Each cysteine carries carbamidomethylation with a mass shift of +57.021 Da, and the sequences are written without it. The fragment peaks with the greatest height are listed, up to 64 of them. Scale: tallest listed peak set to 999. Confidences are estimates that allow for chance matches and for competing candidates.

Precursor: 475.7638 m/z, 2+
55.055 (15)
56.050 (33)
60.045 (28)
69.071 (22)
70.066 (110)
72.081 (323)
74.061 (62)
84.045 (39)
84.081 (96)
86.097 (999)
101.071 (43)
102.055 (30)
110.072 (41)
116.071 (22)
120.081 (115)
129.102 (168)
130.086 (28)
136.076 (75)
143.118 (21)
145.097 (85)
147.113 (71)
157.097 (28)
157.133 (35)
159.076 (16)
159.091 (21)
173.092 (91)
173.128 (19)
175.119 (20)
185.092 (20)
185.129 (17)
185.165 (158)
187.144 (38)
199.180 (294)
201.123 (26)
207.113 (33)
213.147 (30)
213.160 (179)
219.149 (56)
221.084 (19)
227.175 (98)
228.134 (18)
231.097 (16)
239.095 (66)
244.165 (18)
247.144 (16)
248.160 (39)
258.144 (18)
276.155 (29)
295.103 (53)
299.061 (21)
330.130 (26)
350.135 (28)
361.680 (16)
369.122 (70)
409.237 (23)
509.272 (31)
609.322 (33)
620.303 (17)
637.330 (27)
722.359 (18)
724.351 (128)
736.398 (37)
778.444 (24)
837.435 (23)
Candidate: ILDYAVEK
Conf.: almost certain, 99%
Modifications: none
Formula: C44H71N9O14
Monoisotopic mass: 949.5120 Da
Bond coverage: 5 of 7
Protein: CND01770-like protein (CNAG_01047, J9VTQ3)
Location: 29-36
Taxon: Cryptococcus neoformans
Stretches of unproven order: Y4-V6
Fragment ions: 72.081 = immonium V | 84.045 = immonium E-H2O | 84.081 = immonium K-NH3 | 86.097 = immonium L/I | 102.055 = immonium E | 129.102 = y1-H2O | 130.086 = y1-NH3 | 136.076 = immonium Y | 147.113 = y1 | 199.180 = a2 | 227.175 = b2 | 258.144 = y2-H2O | 276.155 = y2 | 350.135 = DYA internal | 609.322 = y5 | 724.351 = y6 | 837.435 = y7

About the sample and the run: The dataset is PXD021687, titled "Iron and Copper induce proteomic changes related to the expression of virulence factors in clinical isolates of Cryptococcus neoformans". The origin of the sample is Cryptococcus neoformans VNI. Experimental condition: strain: clinical isolate 2807 (VNI); material: cytoplasmic protein extract of yeast cells; medium: minimal medium. Digestion enzyme: trypsin. Data acquired on Q Exactive HF.